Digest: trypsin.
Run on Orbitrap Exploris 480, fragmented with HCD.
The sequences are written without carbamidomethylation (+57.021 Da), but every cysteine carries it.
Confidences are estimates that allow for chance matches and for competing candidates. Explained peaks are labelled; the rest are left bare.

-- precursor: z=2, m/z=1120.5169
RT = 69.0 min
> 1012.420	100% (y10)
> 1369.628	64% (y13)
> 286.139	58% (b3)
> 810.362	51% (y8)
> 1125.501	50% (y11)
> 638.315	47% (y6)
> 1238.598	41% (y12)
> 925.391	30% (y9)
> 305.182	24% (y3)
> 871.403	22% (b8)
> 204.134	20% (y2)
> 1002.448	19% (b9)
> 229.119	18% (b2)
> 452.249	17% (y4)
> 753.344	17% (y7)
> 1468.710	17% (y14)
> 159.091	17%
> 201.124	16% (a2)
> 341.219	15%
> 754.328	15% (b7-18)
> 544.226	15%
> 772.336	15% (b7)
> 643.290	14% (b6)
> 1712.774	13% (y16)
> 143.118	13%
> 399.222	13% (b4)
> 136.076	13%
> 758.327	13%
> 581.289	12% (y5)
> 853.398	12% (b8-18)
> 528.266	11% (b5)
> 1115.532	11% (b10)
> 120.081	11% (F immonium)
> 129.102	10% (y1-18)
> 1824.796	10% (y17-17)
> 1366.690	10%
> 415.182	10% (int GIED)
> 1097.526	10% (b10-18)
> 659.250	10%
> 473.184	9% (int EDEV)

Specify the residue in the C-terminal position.
Lysine, i.e. K.

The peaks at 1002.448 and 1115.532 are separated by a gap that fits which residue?
Between the peaks lies a gap of 113.084, matching leucine or isoleucine (L/I), for which the residue mass is 113.084.

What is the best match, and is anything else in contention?
DLGIEDEVMLLSDGN[+0.9840]GEFTGK
Match probability: 99%

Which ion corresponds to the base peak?
Ion y10 is the peak at m/z 1012.420: the last 10 residues (SDGNGEFTGK), charge 1+.

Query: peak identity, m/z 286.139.
It is b3 at m/z 286.139: the first 3 residues (DLG), charge 1+.

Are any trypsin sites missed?
Missed sites: 0.